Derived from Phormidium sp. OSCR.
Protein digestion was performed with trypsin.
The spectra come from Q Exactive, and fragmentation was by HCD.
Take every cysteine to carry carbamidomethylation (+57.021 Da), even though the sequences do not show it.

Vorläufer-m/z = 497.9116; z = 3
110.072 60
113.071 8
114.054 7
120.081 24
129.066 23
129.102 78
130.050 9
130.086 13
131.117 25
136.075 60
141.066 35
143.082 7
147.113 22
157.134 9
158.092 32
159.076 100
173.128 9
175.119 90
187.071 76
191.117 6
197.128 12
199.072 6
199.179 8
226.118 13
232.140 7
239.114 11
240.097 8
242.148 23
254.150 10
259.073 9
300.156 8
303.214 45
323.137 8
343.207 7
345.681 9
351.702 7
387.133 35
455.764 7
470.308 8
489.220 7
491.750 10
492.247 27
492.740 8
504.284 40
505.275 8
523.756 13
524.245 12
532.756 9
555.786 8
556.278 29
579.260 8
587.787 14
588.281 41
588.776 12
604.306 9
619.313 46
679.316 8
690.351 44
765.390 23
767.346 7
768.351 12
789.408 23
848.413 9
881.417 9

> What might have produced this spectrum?
DALQQM[Oxidation]VADSNKR
Certainty: 99%

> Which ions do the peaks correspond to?
ion	m/z
y1	175.119
y2	303.214
y4	504.284
y5	619.313
y6	690.351
y6^2	345.681
y7	789.408
y9^2	532.756
b2	187.071
b3	300.156
b5	556.278
y1-NH3	158.092
y9-H2O^2	523.756
y9-NH3^2	524.245
y10-H2O^2	587.787
y10-NH3^2	588.281
a2	159.076
LQ internal	242.148

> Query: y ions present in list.
y1, y2, y4, y5, y6, y7 and y9.

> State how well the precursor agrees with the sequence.
Theory gives m/z 497.9122; the error is then -1.2 ppm.

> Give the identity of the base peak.
m/z 159.076 corresponds to a2, i.e. the first 2 residues (DA), charge 1+, minus CO.